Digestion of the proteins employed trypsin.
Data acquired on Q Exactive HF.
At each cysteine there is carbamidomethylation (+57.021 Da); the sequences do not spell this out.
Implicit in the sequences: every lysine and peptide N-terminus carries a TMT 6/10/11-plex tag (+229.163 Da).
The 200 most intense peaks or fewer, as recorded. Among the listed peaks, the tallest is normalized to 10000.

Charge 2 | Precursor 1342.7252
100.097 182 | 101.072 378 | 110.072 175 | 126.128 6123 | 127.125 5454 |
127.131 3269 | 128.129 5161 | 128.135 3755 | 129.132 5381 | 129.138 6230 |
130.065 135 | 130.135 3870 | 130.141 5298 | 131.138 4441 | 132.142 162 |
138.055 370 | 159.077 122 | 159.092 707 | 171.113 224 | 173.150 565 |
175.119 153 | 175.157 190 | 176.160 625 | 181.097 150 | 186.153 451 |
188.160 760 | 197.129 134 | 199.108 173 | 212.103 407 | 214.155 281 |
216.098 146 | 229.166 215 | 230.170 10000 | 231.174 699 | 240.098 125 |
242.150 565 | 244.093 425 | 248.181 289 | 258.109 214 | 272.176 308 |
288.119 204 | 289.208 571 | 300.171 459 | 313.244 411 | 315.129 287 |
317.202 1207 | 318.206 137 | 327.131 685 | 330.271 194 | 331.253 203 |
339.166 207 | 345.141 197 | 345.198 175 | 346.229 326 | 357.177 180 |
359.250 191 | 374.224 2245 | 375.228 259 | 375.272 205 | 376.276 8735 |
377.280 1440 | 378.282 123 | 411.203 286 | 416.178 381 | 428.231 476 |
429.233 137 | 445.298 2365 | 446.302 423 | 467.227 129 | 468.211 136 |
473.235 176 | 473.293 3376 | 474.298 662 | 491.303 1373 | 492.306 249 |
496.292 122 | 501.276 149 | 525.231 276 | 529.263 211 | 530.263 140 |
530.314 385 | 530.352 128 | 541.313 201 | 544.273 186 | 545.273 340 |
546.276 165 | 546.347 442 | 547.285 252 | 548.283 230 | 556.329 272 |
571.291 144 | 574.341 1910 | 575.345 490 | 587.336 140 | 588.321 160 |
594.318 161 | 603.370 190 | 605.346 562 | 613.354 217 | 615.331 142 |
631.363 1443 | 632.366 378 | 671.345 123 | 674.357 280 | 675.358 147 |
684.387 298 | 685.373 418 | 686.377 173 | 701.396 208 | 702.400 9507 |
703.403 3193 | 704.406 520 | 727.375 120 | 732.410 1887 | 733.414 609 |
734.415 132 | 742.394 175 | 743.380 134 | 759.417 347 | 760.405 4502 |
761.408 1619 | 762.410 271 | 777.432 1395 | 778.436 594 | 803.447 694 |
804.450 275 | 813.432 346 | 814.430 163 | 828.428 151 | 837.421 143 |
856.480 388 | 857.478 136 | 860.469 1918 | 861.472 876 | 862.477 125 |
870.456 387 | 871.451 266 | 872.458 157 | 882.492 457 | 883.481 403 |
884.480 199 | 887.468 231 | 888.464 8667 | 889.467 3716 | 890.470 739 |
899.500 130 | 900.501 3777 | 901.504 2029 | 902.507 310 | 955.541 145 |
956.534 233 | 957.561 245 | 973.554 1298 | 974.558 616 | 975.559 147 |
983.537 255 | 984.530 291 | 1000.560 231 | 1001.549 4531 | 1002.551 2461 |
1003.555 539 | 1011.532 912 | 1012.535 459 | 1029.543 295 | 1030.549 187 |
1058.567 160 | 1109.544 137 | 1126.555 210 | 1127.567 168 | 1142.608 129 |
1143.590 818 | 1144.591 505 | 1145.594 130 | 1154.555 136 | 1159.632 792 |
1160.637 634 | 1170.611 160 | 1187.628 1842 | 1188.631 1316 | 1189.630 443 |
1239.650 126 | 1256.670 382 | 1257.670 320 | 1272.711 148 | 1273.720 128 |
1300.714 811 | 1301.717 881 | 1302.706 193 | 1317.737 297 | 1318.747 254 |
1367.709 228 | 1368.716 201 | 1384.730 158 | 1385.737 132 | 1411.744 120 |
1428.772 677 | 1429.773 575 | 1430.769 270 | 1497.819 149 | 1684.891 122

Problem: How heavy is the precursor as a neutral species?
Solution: Taking the proton mass 1.00728 off the m/z and then multiplying by 2 gives 2683.436 Da.

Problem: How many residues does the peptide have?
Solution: It contains 20 residues.

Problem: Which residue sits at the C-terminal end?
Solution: It is lysine (K).

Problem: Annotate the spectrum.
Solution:
376.276,y1+
491.303,y2+
605.346,y3+
702.400,y4+
803.447,y5+
900.501,y6+
1029.543,y7+
1143.590,y8+
1256.670,y9+
1384.730,y10+
1497.819,y11+
317.202,b1+
374.224,b2+
473.293,b3+
574.341,b4+
631.363,b5+
760.405,b6+
888.464,b7+
1001.549,b8+
1187.628,b9+
1300.714,b10+
1428.772,b11+
359.250,y1-NH3+
587.336,y3-H2O+
588.321,y3-NH3+
684.387,y4-H2O+
685.373,y4-NH3+
882.492,y6-H2O+
883.481,y6-NH3+
1011.532,y7-H2O+
1126.555,y8-NH3+
1239.650,y9-NH3+
1367.709,y10-NH3+
556.329,b4-H2O+
613.354,b5-H2O+
742.394,b6-H2O+
870.456,b7-H2O+
983.537,b8-H2O+
984.530,b8-NH3+
1170.611,b9-NH3+
1411.744,b11-NH3+
289.208,a1+
346.229,a2+
445.298,a3+
546.347,a4+
603.370,a5+
732.410,a6+
860.469,a7+
973.554,a8+
1159.632,a9+
1272.711,a10+
159.077,internal-TG
171.113,internal-PT-CO
181.097,internal-PT-H2O
199.108,internal-PT
212.103,internal-PN
214.155,internal-QI-CO
216.098,internal-NE-CO
240.098,internal-EQ-H2O
242.150,internal-QI
244.093,internal-NE
258.109,internal-EQ
272.176,internal-IW-CO
288.119,internal-TGE
300.171,internal-IW
315.129,internal-GEQ
327.131,internal-PND
339.166,internal-INE-H2O
357.177,internal-INE
416.178,internal-TGEQ
428.231,internal-QIW
525.231,internal-PTPND
541.313,internal-QIWL
101.072,immonium Q
159.092,immonium W
230.170,tag ion
126.128,tag reporter
127.125,tag reporter
127.131,tag reporter
128.129,tag reporter
128.135,tag reporter
129.132,tag reporter
129.138,tag reporter
130.135,tag reporter
130.141,tag reporter
131.138,tag reporter
132.142,tag reporter isotope
231.174,tag ion isotope
318.206,b1+ isotope
375.228,b2+ isotope
377.280,y1+ isotope
378.282,y1+ 2nd isotope
429.233,internal-QIW isotope
446.302,a3+ isotope
474.298,b3+ isotope
492.306,y2+ isotope
575.345,b4+ isotope
632.366,b5+ isotope
686.377,y4-NH3+ isotope
703.403,y4+ isotope
704.406,y4+ 2nd isotope
733.414,a6+ isotope
734.415,a6+ 2nd isotope
761.408,b6+ isotope
762.410,b6+ 2nd isotope
804.450,y5+ isotope
861.472,a7+ isotope
862.477,a7+ 2nd isotope
871.451,b7-H2O+ isotope
872.458,b7-H2O+ 2nd isotope
884.480,y6-NH3+ isotope
889.467,b7+ isotope
890.470,b7+ 2nd isotope
901.504,y6+ isotope
902.507,y6+ 2nd isotope
974.558,a8+ isotope
975.559,a8+ 2nd isotope
1002.551,b8+ isotope
1003.555,b8+ 2nd isotope
1012.535,y7-H2O+ isotope
1030.549,y7+ isotope
1127.567,y8-NH3+ isotope
1144.591,y8+ isotope
1145.594,y8+ 2nd isotope
1160.637,a9+ isotope
1188.631,b9+ isotope
1189.630,b9+ 2nd isotope
1257.670,y9+ isotope
1273.720,a10+ isotope
1301.717,b10+ isotope
1368.716,y10-NH3+ isotope
1385.737,y10+ isotope
1429.773,b11+ isotope
1430.769,b11+ 2nd isotope

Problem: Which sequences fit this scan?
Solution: SGVTGEQIWLQINEPTPNDK - firm, 99%

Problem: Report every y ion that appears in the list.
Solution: y1, y2, y3, y4, y5, y6, y7, y8, y9, y10 and y11.

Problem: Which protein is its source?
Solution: Myomesin-1 (Myom1, Q62234), residues 1489 to 1508.

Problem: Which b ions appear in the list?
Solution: b1, b2, b3, b4, b5, b6, b7, b8, b9, b10 and b11.

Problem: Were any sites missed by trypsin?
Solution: No missed cleavages.